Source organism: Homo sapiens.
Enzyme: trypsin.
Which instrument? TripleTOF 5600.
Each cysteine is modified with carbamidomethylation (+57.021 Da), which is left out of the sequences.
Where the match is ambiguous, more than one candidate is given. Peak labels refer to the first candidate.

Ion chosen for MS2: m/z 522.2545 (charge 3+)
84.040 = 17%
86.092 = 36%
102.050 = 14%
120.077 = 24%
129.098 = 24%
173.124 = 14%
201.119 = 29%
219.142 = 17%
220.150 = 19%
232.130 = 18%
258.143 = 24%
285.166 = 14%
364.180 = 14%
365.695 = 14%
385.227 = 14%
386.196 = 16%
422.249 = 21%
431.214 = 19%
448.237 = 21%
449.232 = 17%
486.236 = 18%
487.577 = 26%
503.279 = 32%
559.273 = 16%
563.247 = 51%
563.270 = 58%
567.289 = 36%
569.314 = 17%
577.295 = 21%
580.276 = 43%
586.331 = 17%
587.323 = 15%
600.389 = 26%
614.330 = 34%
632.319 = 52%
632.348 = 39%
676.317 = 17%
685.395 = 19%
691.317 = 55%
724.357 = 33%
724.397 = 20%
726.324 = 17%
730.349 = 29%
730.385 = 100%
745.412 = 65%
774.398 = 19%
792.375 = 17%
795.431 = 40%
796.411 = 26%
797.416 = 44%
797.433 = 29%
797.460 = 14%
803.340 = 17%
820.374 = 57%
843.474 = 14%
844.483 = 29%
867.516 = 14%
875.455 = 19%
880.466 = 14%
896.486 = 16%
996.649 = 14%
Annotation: 503.279 y4, 632.319 y5 +E, 745.412 y6 +I, 559.273 y9^2 +DQE, 285.166 b2 +RQ, 448.237 b3 +Y, 563.247 b4 +D, 691.317 b5 +Q, 820.374 b6 +E, 258.143 y2-18, 803.340 b6-17
Match: RQYDQEIENLEK, 90%
Modifications: none
Calculated mass: 1563.7529 Da
Error: -7.2 ppm
Matched intensity: 25%
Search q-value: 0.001
From protein: STE20-like serine/threonine-protein kinase (SLK, Q9H2G2)
Organism: Homo sapiens
Measured neutral mass: 1563.742 Da